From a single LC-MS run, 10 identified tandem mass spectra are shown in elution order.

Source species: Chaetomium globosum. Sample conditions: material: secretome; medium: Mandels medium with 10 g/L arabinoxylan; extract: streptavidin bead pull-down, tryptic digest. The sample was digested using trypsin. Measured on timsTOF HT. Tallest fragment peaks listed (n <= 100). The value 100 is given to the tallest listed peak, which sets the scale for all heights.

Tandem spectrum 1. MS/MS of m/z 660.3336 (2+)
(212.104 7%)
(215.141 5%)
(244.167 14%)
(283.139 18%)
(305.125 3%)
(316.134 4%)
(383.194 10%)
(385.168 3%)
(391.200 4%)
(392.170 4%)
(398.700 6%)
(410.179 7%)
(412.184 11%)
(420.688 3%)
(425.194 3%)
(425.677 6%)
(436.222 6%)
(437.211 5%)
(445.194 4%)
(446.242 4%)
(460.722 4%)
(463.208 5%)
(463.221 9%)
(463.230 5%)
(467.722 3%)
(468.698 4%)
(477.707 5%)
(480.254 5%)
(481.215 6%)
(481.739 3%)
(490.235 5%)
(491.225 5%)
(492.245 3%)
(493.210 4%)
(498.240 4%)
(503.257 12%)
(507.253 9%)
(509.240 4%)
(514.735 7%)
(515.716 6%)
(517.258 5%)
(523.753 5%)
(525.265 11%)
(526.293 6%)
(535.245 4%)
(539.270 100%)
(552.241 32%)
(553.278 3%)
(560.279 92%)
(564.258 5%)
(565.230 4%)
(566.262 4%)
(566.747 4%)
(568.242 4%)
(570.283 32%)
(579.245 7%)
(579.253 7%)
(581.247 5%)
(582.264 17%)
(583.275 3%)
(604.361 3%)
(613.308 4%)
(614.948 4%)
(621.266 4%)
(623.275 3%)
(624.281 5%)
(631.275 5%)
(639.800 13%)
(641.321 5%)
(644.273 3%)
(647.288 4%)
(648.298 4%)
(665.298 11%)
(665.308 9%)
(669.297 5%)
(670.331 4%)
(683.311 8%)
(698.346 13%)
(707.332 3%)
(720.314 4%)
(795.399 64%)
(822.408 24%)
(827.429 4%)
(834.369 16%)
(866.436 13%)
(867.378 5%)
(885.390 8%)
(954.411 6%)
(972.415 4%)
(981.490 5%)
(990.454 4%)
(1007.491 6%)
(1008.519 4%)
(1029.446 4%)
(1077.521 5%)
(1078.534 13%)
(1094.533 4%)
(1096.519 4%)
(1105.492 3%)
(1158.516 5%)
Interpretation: ELPNAPGAPNDPK 99%
PTMs: none; Calculated mass: 1318.6517 Da; Share of listed intensity explained: 37%; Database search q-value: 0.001
Fragment assignments: a2 at 215.141, y2 at 244.167, int PNA at 283.139, b4-18 at 436.222, int PNAPG at 437.211, y10-18^2 at 481.739, b5-18 at 507.253, b5 at 525.265, y11^2 at 539.270, int PGAPND at 552.241, y5 at 570.283, y6 at 641.321, y7 at 698.346, y8 at 795.399, y9 at 866.436, y11 at 1077.521

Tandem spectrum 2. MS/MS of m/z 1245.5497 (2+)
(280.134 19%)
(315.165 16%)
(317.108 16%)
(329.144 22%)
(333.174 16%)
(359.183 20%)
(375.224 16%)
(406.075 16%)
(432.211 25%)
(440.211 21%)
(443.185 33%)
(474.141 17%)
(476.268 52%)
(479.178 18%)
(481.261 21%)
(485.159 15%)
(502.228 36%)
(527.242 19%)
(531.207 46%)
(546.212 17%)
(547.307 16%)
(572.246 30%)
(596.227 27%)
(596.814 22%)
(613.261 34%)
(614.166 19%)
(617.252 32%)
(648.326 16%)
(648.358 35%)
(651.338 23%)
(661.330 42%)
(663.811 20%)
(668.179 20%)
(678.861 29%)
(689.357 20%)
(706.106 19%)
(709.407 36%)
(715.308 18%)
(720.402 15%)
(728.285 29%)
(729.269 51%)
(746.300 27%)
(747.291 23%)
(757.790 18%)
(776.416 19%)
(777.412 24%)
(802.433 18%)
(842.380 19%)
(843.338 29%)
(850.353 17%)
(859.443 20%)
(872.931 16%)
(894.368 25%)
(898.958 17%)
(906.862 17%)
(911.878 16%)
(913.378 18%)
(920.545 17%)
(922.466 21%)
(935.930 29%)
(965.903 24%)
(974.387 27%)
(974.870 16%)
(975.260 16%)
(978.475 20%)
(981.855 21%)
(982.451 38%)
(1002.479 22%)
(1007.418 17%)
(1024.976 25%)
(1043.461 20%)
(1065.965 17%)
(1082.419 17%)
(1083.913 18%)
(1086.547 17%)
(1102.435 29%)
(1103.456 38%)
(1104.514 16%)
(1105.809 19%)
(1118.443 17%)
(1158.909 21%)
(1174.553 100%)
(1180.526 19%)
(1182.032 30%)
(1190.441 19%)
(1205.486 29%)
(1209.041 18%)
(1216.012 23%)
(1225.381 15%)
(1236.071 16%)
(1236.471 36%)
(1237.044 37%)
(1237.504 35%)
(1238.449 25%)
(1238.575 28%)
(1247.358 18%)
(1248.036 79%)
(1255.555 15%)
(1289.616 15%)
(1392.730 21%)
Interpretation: (ac)-SAQNSTDPMGATNPENGGATATDLK 90%
PTMs: acetylation on the N-terminus; Calculated mass: 2489.0976 Da; Share of listed intensity explained: 19%; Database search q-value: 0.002
Fragment assignments: b3 at 329.144, y3 at 375.224, b4 at 443.185, y4 at 476.268, y5 at 547.307, b6-18 at 613.261, y6 at 648.358, b7-18 at 728.285, b7-17 at 729.269, b7 at 746.300, y8 at 776.416, b8 at 843.338, b9 at 974.387, b11 at 1102.435, precursor-17^2 at 1237.044

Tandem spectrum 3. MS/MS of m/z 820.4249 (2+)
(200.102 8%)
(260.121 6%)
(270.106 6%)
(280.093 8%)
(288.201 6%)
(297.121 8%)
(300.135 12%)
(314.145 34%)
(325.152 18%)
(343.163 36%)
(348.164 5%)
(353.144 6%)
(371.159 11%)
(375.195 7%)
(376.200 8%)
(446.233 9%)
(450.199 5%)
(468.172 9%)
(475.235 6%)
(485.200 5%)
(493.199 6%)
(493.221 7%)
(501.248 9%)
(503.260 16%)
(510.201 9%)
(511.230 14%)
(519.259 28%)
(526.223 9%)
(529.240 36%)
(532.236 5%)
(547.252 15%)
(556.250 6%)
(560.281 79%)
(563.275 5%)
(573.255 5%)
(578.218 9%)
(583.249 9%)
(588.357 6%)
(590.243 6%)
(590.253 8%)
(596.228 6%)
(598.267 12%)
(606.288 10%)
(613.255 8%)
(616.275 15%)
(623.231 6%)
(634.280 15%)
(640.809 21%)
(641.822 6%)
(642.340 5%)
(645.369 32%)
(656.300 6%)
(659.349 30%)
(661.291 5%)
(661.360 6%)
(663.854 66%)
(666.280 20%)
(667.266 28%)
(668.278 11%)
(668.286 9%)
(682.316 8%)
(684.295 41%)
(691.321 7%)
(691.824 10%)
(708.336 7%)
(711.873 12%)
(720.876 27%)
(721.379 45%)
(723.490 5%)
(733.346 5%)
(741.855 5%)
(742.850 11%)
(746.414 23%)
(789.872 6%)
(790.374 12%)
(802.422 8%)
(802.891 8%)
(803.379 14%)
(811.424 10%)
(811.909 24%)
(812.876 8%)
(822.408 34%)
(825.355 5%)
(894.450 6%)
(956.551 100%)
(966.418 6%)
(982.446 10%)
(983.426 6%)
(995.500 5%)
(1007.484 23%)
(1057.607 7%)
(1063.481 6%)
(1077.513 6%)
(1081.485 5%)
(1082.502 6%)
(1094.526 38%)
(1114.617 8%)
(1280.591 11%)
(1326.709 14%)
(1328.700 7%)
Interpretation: AQNPDGTPLTGGSGVLR 99%
PTMs: none; Calculated mass: 1638.8325 Da; Share of listed intensity explained: 40%; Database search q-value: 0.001
Fragment assignments: b2 at 200.102, int PDG at 270.106, y2 at 288.201, b3-17 at 297.121, b3 at 314.145, int PDGT at 371.159, b5 at 526.223, b6 at 583.249, y6 at 588.357, y7 at 645.369, a7 at 656.300, y14^2 at 663.854, b7-18 at 666.280, b7-17 at 667.266, b7 at 684.295, y15-18^2 at 711.873, y15^2 at 720.876, y15^2+i at 721.379, y8 at 746.414, precursor-18^2 at 811.424, precursor-17^2 at 811.909, y10 at 956.551, y11 at 1057.607, y12 at 1114.617, y14 at 1326.709

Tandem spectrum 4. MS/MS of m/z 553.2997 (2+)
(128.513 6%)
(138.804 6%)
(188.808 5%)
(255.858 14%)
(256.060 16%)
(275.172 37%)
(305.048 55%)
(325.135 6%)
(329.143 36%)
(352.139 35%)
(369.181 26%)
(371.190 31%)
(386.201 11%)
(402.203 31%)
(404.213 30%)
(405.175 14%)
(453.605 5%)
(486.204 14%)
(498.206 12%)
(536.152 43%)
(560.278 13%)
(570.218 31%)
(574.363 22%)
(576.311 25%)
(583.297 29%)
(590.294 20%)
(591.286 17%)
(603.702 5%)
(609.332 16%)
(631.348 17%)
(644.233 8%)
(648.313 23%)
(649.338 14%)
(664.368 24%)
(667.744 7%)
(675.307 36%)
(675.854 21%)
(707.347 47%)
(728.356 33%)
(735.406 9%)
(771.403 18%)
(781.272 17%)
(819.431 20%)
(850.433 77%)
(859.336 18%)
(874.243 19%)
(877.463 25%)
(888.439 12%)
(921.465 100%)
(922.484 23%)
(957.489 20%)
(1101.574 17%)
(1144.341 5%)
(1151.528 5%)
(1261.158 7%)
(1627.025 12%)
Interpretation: ALADAFIEQK 99%
PTMs: none; Calculated mass: 1104.5815 Da; Share of listed intensity explained: 27%; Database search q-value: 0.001
Fragment assignments: y2 at 275.172, b4 at 371.190, y3-18 at 386.201, y3 at 404.213, int ADAF at 405.175, y5 at 664.368, y6 at 735.406, y7 at 850.433, y8 at 921.465

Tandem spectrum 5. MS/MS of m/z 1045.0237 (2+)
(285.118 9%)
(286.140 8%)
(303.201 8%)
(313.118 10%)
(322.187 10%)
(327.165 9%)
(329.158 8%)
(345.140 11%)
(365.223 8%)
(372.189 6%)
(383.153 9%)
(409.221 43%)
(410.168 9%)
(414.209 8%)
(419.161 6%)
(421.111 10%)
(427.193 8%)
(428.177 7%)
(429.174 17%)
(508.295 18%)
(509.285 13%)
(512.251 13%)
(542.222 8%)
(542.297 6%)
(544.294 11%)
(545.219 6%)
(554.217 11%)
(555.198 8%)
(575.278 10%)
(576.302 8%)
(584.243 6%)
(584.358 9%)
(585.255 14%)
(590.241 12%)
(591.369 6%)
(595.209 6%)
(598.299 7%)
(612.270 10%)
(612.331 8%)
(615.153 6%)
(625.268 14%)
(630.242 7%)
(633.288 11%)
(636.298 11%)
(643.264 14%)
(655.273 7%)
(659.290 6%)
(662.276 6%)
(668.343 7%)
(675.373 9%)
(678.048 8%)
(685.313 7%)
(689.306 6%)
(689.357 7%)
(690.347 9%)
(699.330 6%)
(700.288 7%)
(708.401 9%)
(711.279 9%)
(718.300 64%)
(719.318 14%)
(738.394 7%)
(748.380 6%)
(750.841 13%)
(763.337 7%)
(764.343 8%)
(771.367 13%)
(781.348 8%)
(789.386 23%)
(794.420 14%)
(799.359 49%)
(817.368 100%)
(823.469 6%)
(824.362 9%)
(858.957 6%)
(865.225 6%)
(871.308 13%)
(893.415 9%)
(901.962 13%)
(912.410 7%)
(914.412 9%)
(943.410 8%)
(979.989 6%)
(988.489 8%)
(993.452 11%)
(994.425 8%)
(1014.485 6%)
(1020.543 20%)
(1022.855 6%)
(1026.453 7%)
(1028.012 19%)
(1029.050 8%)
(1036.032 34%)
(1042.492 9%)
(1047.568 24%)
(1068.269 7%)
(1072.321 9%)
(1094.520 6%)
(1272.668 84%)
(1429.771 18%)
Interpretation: DATSAGSAGVPQPQNSIVSFR 90%
PTMs: none; Calculated mass: 2088.0236 Da; Share of listed intensity explained: 40%; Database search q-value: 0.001
Fragment assignments: y2 at 322.187, y3 at 409.221, int PQNS at 427.193, b5-18 at 428.177, y4 at 508.295, b7 at 590.241, b8-18 at 643.264, b9-18 at 700.288, y6 at 708.401, b9 at 718.300, b10-18 at 799.359, b10 at 817.368, b11 at 914.412, a12 at 1014.485, precursor-18^2 at 1036.032, b12 at 1042.492, y9 at 1047.568, y11 at 1272.668

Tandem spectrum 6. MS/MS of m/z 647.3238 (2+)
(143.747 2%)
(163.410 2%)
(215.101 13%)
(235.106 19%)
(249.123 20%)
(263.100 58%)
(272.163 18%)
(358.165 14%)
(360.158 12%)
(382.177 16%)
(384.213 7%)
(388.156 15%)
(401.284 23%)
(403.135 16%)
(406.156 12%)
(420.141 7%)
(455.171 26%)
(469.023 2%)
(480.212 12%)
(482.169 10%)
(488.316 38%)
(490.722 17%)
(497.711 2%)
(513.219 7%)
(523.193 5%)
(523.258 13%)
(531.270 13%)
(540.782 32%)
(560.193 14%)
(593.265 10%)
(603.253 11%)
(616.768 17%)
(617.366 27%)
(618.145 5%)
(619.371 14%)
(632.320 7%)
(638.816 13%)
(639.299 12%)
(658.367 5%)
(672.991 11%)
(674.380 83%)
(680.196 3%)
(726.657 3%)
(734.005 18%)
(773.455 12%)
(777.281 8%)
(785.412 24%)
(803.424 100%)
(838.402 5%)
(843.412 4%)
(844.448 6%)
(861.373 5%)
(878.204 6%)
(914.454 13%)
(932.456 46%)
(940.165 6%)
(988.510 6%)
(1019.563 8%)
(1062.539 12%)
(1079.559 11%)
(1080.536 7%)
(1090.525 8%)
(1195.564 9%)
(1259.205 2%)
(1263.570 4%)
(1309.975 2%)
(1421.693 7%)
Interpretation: VDFEEGESLLR 99%
PTMs: none; Calculated mass: 1292.6248 Da; Share of listed intensity explained: 41%; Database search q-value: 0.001
Fragment assignments: b2 at 215.101, y3 at 401.284, int FEE at 406.156, y4 at 488.316, y9-18^2 at 531.270, y5 at 617.366, precursor-17^2 at 638.816, y6 at 674.380, y7-18 at 785.412, y7 at 803.424, y8-18 at 914.454, y8 at 932.456

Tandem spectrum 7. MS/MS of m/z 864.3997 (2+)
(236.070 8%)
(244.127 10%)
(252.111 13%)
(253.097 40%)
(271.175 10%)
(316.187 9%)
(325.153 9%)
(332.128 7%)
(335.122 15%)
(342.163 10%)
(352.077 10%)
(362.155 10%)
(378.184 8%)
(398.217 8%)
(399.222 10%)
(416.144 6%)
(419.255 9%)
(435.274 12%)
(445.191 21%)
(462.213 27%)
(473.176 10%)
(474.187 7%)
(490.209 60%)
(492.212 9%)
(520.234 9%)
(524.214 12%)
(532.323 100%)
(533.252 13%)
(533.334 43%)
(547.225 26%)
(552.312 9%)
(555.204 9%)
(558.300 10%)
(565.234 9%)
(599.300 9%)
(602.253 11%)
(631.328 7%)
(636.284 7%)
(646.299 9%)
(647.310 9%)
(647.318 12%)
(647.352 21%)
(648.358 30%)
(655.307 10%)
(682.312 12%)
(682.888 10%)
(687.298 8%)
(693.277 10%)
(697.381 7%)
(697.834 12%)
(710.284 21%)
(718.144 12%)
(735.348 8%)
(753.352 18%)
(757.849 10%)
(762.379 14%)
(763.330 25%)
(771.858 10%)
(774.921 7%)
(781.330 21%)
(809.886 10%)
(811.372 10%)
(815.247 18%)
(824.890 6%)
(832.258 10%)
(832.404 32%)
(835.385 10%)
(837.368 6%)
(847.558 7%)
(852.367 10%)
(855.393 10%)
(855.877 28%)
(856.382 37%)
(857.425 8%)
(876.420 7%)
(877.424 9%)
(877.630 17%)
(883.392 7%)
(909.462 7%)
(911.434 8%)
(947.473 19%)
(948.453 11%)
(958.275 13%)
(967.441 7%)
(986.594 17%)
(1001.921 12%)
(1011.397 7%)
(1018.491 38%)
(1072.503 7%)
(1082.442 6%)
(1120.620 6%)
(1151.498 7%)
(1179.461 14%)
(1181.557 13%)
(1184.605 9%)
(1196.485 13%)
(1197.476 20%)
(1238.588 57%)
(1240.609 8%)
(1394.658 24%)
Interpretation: WM(ox)GVGYAANDDPFIR 90%; or W(ox)MGVGYAANDDPFIR 5%
The doubt is over which residue is modified.
PTMs: oxidation on M2; Calculated mass: 1726.7773 Da; Share of listed intensity explained: 43%; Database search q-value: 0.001
Fragment assignments (best match): y2-17 at 271.175, int ANDD at 416.144, y3 at 435.274, a4 at 462.213, b4 at 490.209, y4 at 532.323, b5 at 547.225, b6-64 at 646.299, y5 at 647.352, y13^2 at 697.834, b6 at 710.284, y6 at 762.379, b7-18 at 763.330, b7 at 781.330, b8 at 852.367, precursor-18^2 at 855.393, precursor-17^2 at 855.877, precursor-17^2+i at 856.382, y7 at 876.420, y8 at 947.473, y9 at 1018.491, b11-17 at 1179.461, y10 at 1181.557, b11 at 1196.485, y11 at 1238.588, y13 at 1394.658

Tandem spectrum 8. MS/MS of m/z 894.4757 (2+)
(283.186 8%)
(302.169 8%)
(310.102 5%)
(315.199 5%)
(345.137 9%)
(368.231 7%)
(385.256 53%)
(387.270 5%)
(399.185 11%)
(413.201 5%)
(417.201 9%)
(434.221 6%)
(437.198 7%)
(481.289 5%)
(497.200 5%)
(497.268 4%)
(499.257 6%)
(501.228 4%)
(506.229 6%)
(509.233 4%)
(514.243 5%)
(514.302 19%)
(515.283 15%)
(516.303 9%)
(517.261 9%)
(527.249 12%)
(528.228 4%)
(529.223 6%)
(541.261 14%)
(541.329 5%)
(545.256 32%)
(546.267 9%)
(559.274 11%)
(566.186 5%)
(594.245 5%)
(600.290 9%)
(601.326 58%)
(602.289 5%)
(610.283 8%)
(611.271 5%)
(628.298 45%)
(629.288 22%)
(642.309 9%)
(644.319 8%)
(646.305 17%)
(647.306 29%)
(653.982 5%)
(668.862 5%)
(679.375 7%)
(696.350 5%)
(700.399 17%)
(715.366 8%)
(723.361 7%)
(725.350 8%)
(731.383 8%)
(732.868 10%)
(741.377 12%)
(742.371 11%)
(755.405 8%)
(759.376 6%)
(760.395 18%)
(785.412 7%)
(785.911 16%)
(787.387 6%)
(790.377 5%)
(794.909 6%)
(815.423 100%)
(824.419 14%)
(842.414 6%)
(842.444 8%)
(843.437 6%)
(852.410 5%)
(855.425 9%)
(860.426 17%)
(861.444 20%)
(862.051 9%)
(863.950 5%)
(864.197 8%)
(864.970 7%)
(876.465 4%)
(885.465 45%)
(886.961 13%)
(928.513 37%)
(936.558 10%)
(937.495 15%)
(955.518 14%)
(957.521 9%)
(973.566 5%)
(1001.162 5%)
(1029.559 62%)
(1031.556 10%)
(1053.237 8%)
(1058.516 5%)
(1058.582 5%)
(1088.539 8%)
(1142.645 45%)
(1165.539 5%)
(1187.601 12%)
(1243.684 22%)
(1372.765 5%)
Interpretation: SLTDQTLTIDVSEPLR 99%
PTMs: none; Calculated mass: 1786.9313 Da; Share of listed intensity explained: 61%; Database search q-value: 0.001
Fragment assignments: b3 at 302.169, y3-17 at 368.231, y3 at 385.256, b4-18 at 399.185, int VSEP at 413.201, b4 at 417.201, y4-17 at 497.268, y4 at 514.302, y9^2 at 515.283, a5 at 517.261, b5-18 at 527.249, b5-17 at 528.228, b5 at 545.256, y5 at 601.326, b6-18 at 628.298, b6-17 at 629.288, b6 at 646.305, y6 at 700.399, b7-18 at 741.377, b7-17 at 742.371, b7 at 759.376, y14-18^2 at 785.412, y14-17^2 at 785.911, y7 at 815.423, b8-18 at 842.414, y15-17^2 at 842.444, b8 at 860.426, precursor-18^2 at 885.465, y8 at 928.513, b9-18 at 955.518, y9 at 1029.559, b10 at 1088.539, y10 at 1142.645, b11 at 1187.601, y11 at 1243.684

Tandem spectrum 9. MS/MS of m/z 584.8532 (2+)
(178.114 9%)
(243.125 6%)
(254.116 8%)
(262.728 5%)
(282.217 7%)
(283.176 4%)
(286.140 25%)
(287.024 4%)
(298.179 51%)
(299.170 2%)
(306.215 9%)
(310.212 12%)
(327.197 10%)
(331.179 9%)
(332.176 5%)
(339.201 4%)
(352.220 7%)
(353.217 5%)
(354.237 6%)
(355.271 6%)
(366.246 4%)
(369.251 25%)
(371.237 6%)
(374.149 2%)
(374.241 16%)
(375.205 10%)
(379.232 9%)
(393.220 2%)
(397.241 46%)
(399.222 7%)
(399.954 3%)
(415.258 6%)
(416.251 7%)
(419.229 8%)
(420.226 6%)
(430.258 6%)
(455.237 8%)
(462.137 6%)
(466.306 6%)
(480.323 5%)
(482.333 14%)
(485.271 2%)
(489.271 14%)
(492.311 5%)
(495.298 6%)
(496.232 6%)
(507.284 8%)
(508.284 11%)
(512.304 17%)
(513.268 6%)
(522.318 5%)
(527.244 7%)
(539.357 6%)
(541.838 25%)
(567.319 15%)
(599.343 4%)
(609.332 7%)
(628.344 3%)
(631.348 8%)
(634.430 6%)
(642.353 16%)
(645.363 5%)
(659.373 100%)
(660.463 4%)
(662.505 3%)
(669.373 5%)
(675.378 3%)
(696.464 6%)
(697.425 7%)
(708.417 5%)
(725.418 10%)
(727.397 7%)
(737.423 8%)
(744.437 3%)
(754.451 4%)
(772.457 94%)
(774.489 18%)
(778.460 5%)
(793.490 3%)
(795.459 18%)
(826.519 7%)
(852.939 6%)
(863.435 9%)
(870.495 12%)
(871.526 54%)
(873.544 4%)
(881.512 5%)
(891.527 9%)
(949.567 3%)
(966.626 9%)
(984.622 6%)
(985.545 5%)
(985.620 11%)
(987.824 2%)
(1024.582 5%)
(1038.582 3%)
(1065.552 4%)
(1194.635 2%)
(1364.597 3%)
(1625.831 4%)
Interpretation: SPLVLGLDLNK 99%
PTMs: none; Calculated mass: 1167.6863 Da; Share of listed intensity explained: 48%; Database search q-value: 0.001
Fragment assignments: int GLD at 286.140, b3 at 298.179, int PLV at 310.212, a4 at 369.251, y3 at 374.241, b4-18 at 379.232, b4 at 397.241, int LGLD at 399.222, y4 at 489.271, b5-18 at 492.311, y6-17 at 642.353, y6 at 659.373, y7-18 at 754.451, y7 at 772.457, b8 at 795.459, y8 at 871.526, y9 at 984.622

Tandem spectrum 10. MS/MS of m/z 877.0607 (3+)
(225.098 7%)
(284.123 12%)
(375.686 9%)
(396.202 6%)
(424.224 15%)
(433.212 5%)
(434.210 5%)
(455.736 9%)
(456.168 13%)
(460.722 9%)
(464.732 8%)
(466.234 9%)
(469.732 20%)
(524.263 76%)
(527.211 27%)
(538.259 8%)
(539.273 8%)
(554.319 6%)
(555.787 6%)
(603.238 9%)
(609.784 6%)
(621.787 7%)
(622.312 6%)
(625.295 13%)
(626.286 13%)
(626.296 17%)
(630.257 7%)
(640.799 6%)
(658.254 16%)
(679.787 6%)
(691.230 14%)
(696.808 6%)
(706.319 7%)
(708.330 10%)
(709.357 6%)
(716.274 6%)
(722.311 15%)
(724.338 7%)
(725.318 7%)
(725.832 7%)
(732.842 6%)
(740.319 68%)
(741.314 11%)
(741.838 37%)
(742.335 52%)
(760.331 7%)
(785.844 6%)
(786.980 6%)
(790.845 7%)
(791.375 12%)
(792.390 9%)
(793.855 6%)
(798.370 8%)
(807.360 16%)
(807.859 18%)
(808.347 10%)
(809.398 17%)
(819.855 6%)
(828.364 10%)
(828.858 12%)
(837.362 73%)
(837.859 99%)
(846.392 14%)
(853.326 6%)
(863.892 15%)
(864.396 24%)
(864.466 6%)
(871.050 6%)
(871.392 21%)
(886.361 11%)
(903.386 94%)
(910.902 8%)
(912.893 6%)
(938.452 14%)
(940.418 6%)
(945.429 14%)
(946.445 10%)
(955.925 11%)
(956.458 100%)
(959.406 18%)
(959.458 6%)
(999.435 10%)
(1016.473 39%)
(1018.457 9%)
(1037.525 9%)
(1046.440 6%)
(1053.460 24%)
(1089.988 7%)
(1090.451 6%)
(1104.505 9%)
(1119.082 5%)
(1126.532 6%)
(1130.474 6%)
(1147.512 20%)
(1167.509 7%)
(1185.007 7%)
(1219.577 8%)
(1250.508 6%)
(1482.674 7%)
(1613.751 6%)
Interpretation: HSWIPSTFPGEGDAMIYDSNYNK 99%
PTMs: none; Calculated mass: 2628.1591 Da; Share of listed intensity explained: 70%; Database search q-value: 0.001
Fragment assignments: b2 at 225.098, int PGE at 284.123, b7-18^2 at 396.202, y3 at 424.224, int PSTF at 433.212, b8-18^2 at 469.732, b4 at 524.263, int PGEGDA at 527.211, y4 at 538.259, y10^2 at 609.784, y5 at 625.295, b13^2 at 706.319, y6-18 at 722.311, b14-18^2 at 732.842, y6 at 740.319, b14^2 at 741.838, b14^2+i at 742.335, y13^2 at 760.331, b7-18 at 791.375, b15^2 at 807.360, b15^2+i at 807.859, b7 at 809.398, y15-18^2 at 828.364, y15-17^2 at 828.858, y15^2 at 837.362, y15^2+i at 837.859, b16^2 at 863.892, b16^2+i at 864.396, precursor-18^3 at 871.050, precursor-17^3 at 871.392, y7-17 at 886.361, y7 at 903.386, y16^2 at 910.902, b8-18 at 938.452, b17^2 at 945.429, b8 at 956.458, y8-17 at 999.435, y8 at 1016.473, b19^2 at 1046.440, y19^2 at 1053.460, y9-17 at 1130.474, y9 at 1147.512, b21^2 at 1185.007, b14 at 1482.674